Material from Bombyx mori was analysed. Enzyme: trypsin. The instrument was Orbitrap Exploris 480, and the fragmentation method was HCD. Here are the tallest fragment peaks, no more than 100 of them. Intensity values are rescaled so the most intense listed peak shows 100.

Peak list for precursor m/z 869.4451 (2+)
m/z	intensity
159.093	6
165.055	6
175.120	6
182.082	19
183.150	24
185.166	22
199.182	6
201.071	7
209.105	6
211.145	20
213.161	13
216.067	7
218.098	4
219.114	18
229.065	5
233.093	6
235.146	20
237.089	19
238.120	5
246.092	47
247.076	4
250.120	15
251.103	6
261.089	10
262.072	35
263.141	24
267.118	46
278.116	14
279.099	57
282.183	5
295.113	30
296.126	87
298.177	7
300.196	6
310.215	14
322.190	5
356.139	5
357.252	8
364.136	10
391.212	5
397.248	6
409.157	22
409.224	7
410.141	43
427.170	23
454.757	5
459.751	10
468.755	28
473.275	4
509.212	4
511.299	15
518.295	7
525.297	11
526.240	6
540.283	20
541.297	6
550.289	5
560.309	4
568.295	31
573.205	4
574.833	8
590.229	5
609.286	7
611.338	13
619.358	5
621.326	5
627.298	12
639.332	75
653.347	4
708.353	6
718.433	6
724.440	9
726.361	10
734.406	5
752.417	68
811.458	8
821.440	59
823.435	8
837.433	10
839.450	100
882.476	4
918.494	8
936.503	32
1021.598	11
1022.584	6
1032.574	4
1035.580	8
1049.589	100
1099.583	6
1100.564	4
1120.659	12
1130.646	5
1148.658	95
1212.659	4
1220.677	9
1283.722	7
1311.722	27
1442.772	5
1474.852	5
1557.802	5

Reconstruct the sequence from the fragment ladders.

For precursor m/z 869.4451 and charge 2+: neutral mass 1736.876 Da.

The y ladder begins at 19.018 (water plus a proton) and is read from the C-terminus:
y1 182.082: +163.064 = Y
y2 296.126: +114.044 = N
y3 427.170: +131.044 = M
y4 590.229: +163.059 = Y
From the last y ion to the whole peptide (MH+): 1147.65 = a stretch that the mass alone does not identify

Beginning at a proton (1.007), read the b ions from the N-terminus:
b2 213.161: +212.154 = a gap that fits L/I + V (order open)
b3 300.196: +87.035 = S
b5 568.295: +268.099 = a gap that fits H + M (order open)
b6 639.332: +71.037 = A
b7 752.417: +113.085 = L/I
b8 839.450: +87.033 = S
b9 936.503: +97.053 = P
b10 1049.589: +113.086 = L/I
b11 1148.658: +99.069 = V
b12 1311.722: +163.064 = Y
b13 1442.772: +131.050 = M
Going from the last b ion to the whole peptide (MH+ minus water): 277.10 = a gap that fits N + Y (order open)

Combined: [gap 212.154]S[gap 268.099]ALSPLVYMNY. These steps give only the mass of each gap. Any L could be I.

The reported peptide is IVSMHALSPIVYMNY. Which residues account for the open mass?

IV weighs 212.152, for the gap of 212.154.
MH weighs 268.099, for the gap of 268.099.
The whole peptide comes to 1736.863 Da, against 1736.876 measured.

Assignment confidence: 99%
Peak annotations:
- y1, 182.082
- internal-PI-28, 183.150
- a2, 185.166
- internal-HA, 209.105
- internal-PI, 211.145
- b2, 213.161
- internal-MN-28, 218.098
- internal-VY-28, 235.146
- internal-MN, 246.092
- internal-VY, 263.141
- internal-YM-28, 267.118
- y2-18, 278.116
- y2-17, 279.099
- b3-18, 282.183
- internal-YM, 295.113
- y2, 296.126
- internal-LSP, 298.177
- b3, 300.196
- internal-PIV, 310.215
- internal-HAL, 322.190
- internal-SMH, 356.139
- internal-SPIV, 397.248
- y3-18, 409.157
- internal-HALS, 409.224
- y3-17, 410.141
- y3, 427.170
- b9-18(2+), 459.751
- b9(2+), 468.755
- b10(2+), 525.297
- b5-18, 550.289
- b5, 568.295
- y4-17, 573.205
- b11(2+), 574.833
- y4, 590.229
- a6, 611.338
- b6-18, 621.326
- b6, 639.332
- b7-18, 734.406
- b7, 752.417
- a8, 811.458
- b8-18, 821.440
- b8, 839.450
- b9-18, 918.494
- b9, 936.503
- a10, 1021.598
- b10, 1049.589
- a11, 1120.659
- b11-18, 1130.646
- b11, 1148.658
- a12, 1283.722
- b12, 1311.722
- b13, 1442.772